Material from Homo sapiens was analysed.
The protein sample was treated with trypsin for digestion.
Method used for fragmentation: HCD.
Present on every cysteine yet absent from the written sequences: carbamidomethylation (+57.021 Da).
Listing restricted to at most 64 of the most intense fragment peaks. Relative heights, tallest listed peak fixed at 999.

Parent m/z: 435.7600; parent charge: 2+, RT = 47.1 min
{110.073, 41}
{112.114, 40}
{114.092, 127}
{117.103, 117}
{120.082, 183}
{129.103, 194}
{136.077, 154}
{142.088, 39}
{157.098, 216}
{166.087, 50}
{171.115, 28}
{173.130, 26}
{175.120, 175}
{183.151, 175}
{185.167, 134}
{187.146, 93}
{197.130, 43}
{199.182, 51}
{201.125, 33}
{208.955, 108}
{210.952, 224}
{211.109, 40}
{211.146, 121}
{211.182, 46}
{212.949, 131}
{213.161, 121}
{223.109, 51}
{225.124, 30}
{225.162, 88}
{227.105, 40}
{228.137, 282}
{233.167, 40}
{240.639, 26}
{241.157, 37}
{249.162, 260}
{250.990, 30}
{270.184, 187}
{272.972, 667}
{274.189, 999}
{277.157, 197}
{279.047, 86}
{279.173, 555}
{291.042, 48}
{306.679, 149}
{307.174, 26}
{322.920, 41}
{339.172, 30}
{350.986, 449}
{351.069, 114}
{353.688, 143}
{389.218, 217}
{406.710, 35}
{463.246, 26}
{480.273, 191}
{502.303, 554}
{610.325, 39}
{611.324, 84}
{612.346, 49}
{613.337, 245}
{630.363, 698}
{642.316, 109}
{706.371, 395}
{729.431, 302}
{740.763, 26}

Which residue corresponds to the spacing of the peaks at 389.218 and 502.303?
The distance between the peaks is 113.085, which fits the residue mass of leucine or isoleucine (L/I), 113.084.

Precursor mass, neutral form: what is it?
869.505 Da; that is (m/z − 1.00728) times 2.

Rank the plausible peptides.
[Acetyl]-VVQLDVR [99%]

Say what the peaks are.
y1 at 175.120; y2 at 274.189; y3 at 389.218; y4 at 502.303; y5 at 630.363; y6 at 729.431; b1 at 142.088; b2 at 241.157; y5-NH3 at 613.337; y5-H2O^2 at 306.679; y5-NH3^2 at 307.174; a1 at 114.092; a2 at 213.161